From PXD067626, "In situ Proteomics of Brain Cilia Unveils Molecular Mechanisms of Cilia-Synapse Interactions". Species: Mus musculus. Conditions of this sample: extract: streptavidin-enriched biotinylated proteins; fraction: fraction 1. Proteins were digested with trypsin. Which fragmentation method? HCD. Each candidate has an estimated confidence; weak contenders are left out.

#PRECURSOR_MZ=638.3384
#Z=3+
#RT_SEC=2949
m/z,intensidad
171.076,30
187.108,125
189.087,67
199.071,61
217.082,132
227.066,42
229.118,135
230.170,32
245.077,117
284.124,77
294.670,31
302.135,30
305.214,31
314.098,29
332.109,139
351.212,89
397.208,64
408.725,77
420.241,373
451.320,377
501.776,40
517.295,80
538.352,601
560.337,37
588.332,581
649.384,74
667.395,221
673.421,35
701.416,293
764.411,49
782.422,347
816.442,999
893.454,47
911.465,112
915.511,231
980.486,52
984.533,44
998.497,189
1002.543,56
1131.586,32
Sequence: (+304.21)-DPALDVSEDESK(+304.21)
Confidence: 99%
Modifications: a TMTpro tag on the N-terminus and a TMTpro tag on K12
Elemental formula: C69[13C]14H135N15[15N]4O31
Monoisotopic mass: 1911.9922 Da
Bond coverage: 11 of 11
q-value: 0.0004
Source protein: Versican core protein (Vcan, Q62059)
Precursor neutral mass: 1911.993 Da
Annotated peaks:
  187.108 internal VS
  189.087 internal SE-CO
  199.071 internal SE-H2O
  217.082 internal SE
  227.066 internal ED-H2O
  229.118 internal LD
  245.077 internal ED
  284.124 internal DVS-H2O
  302.135 internal DVS
  305.214 intact tag
  314.098 internal SED-H2O
  332.109 internal SED
  397.208 internal PALD
  420.241 b1+
  451.320 y1+
  517.295 b2+
  538.352 y2+
  560.337 a3+
  588.332 b3+
  649.384 y3-H2O+
  667.395 y3+
  673.421 a4+
  701.416 b4+
  764.411 y4-H2O+
  782.422 y4+
  816.442 b5+
  893.454 y5-H2O+
  911.465 y5+
  915.511 b6+
  980.486 y6-H2O+
  984.533 b7-H2O+
  998.497 y6+
  1002.543 b7+
  1131.586 b8+